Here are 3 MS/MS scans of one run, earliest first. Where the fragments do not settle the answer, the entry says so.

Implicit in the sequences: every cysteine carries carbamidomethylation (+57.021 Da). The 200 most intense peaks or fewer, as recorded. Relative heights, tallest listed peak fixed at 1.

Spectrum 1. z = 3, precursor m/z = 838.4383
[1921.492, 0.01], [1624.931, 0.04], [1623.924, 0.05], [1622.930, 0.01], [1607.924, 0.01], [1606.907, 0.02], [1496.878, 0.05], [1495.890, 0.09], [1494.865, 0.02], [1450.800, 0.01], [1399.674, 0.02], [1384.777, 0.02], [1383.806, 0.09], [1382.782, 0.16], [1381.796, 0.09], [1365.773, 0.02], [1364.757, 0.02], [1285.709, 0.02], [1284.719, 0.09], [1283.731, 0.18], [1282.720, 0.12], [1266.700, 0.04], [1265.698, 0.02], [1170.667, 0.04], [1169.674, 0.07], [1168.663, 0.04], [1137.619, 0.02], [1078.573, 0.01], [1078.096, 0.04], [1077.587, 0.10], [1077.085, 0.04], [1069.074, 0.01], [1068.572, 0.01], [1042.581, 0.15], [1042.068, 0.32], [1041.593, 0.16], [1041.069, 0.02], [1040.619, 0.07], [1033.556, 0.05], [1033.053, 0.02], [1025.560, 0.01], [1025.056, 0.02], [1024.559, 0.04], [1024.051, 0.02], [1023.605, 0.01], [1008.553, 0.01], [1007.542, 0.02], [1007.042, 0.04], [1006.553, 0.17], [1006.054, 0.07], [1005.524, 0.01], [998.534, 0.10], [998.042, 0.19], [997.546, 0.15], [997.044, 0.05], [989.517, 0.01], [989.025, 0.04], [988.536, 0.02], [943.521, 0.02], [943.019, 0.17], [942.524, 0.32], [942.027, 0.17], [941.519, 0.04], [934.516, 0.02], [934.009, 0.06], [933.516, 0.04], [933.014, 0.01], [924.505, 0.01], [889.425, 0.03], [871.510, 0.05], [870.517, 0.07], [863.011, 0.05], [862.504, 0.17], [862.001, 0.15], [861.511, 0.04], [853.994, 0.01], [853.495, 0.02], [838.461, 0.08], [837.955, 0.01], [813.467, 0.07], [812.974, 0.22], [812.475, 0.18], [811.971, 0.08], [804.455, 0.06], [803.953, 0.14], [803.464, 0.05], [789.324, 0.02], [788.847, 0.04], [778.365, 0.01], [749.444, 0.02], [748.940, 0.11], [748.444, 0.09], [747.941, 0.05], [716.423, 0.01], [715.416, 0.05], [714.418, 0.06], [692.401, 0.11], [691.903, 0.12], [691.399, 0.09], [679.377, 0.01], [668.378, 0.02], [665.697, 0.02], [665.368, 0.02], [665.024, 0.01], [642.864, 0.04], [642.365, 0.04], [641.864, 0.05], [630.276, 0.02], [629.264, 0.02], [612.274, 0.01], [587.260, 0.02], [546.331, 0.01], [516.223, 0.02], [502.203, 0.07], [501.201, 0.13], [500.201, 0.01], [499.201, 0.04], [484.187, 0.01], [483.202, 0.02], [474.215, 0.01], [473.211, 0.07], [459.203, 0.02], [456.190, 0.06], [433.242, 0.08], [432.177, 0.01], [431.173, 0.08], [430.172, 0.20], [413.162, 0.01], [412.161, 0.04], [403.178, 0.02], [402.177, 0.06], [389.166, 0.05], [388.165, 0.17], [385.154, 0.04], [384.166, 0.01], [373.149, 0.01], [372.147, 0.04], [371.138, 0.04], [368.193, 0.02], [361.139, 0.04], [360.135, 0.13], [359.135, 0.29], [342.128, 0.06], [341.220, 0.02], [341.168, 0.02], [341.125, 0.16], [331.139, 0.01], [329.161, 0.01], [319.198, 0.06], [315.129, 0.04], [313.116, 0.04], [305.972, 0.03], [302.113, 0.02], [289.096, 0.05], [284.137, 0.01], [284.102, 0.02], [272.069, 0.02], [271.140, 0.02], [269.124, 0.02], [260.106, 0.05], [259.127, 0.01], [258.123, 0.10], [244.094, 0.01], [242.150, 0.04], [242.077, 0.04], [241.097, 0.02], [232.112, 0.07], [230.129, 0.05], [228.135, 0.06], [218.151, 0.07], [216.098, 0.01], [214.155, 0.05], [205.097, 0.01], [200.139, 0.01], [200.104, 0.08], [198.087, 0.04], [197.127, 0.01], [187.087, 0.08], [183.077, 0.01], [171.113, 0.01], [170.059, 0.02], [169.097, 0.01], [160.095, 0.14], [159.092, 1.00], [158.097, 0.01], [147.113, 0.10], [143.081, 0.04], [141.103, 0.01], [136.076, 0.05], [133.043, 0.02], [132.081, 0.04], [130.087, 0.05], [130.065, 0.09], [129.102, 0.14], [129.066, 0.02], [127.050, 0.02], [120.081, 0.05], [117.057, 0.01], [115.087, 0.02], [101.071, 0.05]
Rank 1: GDWAAQCVQIVNQGIRPAINTAK isolated at M+3
Posterior probability: 80%
Other possibilities: GDWAAQ[+0.9840]CVQIVNQGIRPAINTAK isolated at M+2 10%; GDWAAQCVQ[+0.9840]IVNQGIRPAINTAK isolated at M+2 10%
Species: Clostridioides difficile
Peak identities for the first candidate:
101.071 → imm(Q)
129.102 → y1-H2O
130.087 → y1-NH3
133.043 → imm(C(cam))
147.113 → y1
159.092 → imm(W)
160.095 → imm(W) M+1
200.139 → y2-H2O
218.151 → y2
271.140 → int(AAQ)
319.198 → y3
329.161 → int(WAA)
331.139 → a3
341.125 → b3-H2O
341.220 → int(VQI)
342.128 → b3-H2O M+1
359.135 → b3
360.135 → int(AQC)
361.139 → int(AQC) M+1
373.149 → int(DWA)
388.165 → int(QCV)
389.166 → int(QCV) M+1
402.177 → a4
403.178 → a4 M+1
412.161 → b4-H2O
413.162 → b4-H2O M+1
430.172 → b4
431.173 → int(AAQC)
432.177 → int(AAQC) M+1
433.242 → y4
459.203 → int(AQCV)
483.202 → b5-H2O
516.223 → int(QCVQ)
629.264 → b6
641.864 → y12++
642.365 → y12++ M+1
642.864 → y12++ M+2
691.399 → y13++
691.903 → y13++ M+1
692.401 → y13++ M+2
714.418 → y7
715.416 → y7 M+1
716.423 → y7 M+2
747.941 → y14++
748.444 → y14++ M+1
748.940 → y14++ M+2
749.444 → y14++ M+3
803.464 → y15-NH3++
811.971 → y15++
812.475 → y15++ M+1
812.974 → y15++ M+2
853.495 → y8-NH3
861.511 → y16++
870.517 → y8
933.014 → y17-NH3++
933.516 → y17-NH3++ M+1
941.519 → y17++
942.027 → y17++ M+1
942.524 → y17++ M+2
943.019 → y17++ M+3
997.044 → y18-NH3++
997.546 → y18-NH3++ M+1
998.042 → y18-NH3++ M+2
1023.605 → y10-NH3
1040.619 → y10
1041.069 → y19++
1265.698 → y12-NH3
1266.700 → y12-NH3 M+1
1282.720 → y12
1283.731 → y12 M+1
1364.757 → y13-NH3
1381.796 → y13
1494.865 → y14
1622.930 → y15
1623.924 → y15 M+1
1624.931 → y15 M+2

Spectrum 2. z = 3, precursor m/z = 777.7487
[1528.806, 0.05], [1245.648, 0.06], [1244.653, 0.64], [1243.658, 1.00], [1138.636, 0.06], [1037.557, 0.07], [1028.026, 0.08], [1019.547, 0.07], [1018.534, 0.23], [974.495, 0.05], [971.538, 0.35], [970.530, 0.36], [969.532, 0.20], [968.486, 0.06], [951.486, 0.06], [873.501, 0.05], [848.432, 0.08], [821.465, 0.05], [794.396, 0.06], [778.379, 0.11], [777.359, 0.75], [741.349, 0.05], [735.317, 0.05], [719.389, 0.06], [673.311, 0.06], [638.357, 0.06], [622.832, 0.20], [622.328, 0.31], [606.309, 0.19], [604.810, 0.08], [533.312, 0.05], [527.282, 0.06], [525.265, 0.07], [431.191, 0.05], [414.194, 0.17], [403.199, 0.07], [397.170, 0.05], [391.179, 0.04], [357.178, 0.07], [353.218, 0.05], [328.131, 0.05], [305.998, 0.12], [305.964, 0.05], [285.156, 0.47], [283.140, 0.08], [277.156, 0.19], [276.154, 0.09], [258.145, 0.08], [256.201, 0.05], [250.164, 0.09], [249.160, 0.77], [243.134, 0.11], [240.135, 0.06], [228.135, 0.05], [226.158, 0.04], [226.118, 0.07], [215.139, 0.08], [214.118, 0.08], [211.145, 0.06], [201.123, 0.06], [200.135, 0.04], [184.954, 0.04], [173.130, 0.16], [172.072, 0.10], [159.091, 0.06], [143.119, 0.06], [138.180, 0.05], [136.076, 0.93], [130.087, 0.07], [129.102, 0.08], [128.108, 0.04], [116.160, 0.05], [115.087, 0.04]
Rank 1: YIGNIEINGIPQGLEISKDEK isolated at M+1
Posterior probability: 80%
Other possibilities: YIGNIEIN[+0.9840]GIPQGLEISKDEK 10%
Species: Clostridioides difficile
Peak identities for the first candidate:
129.102 → y1-H2O
130.087 → y1-NH3
136.076 → imm(Y)
172.072 → int(GN)
173.130 → int(IS-CO)
201.123 → int(IS)
211.145 → int(IP)
215.139 → int(IE-CO)
226.118 → int(PQ)
228.135 → int(NI)
243.134 → int(IE)
249.160 → a2
250.164 → a2 M+1
258.145 → y2-H2O
276.154 → y2
277.156 → b2
283.140 → int(PQG)
285.156 → int(IGN)
357.178 → int(NIE)
391.179 → y3
414.194 → int(GNIE)
431.191 → b4-NH3
525.265 → int(PQGLE)
606.309 → y5
622.328 → y11++
622.832 → y11++ M+1
673.311 → b6-NH3
719.389 → y6
848.432 → y7
970.530 → b18++
974.495 → b9
1018.534 → y9
1028.026 → b19++
1243.658 → y11
1244.653 → y11 M+1
1245.648 → y11 M+2

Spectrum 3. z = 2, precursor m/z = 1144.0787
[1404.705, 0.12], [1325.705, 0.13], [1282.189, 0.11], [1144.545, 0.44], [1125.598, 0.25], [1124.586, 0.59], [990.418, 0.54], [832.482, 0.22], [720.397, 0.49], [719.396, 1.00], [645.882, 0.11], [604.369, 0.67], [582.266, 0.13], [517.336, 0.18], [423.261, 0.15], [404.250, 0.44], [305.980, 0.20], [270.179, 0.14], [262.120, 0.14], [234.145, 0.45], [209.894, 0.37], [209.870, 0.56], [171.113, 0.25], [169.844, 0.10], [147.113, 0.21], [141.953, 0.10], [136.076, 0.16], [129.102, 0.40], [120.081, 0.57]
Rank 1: IGVFNSETNSIYEIN[+0.9840]SLGLSK isolated at M+1
Posterior probability: 90%
Other possibilities: none in contention
Mods: deamidation on N15 | Species: Clostridioides difficile
Peak identities:
120.081 → imm(F)
129.102 → y1-H2O
136.076 → imm(Y)
147.113 → y1
171.113 → b2
234.145 → y2
262.120 → int(FN)
270.179 → b3
404.250 → y4
517.336 → y5
604.369 → y6
719.396 → y7
720.397 → y7 M+1
832.482 → y8
1124.586 → y10
1125.598 → y10 M+1

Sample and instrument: This sample is of Clostridioides difficile 630 origin. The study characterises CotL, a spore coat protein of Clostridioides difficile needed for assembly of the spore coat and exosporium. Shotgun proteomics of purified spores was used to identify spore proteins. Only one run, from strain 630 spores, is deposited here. Digestion of the proteins employed trypsin. Instrument and fragmentation method: Q Exactive HF, HCD.